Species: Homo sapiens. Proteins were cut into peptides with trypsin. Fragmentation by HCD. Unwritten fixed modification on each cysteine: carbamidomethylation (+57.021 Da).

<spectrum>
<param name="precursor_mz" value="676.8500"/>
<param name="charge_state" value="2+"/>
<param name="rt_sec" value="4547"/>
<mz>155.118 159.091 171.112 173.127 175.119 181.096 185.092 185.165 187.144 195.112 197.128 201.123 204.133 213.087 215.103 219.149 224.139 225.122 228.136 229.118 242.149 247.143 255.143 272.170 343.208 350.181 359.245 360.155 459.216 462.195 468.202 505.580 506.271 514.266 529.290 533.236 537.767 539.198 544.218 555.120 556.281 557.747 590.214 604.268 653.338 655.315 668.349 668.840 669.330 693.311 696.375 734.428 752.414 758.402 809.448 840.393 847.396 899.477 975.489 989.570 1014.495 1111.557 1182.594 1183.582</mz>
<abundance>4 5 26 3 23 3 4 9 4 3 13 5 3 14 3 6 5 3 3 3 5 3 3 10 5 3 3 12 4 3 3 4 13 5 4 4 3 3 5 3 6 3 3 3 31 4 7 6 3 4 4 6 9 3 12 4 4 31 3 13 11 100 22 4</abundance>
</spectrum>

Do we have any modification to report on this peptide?
Yes. Mods: acetylation on the N-terminus.

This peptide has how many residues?
Length: 11 residues.

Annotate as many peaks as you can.
- 175.119: y1
- 272.170: y2
- 343.208: y3
- 506.271: y4
- 653.338: y5
- 752.414: y6
- 899.477: y7
- 1014.495: y8
- 1111.557: y9
- 556.281: y9++
- 1182.594: y10
- 171.112: b1
- 242.149: b2
- 255.143: y2-NH3
- 224.139: b2-H2O
- 225.122: b2-NH3
- 185.092: int PD-CO
- 213.087: int PD
- 219.149: int FV-CO
- 247.143: int FV
- 360.155: int PDF

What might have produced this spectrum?
* [Acetyl]-KAPDFVFYAPR | strong

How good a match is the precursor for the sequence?
The deviation from the calculated m/z of 676.8535 is -5.2 ppm.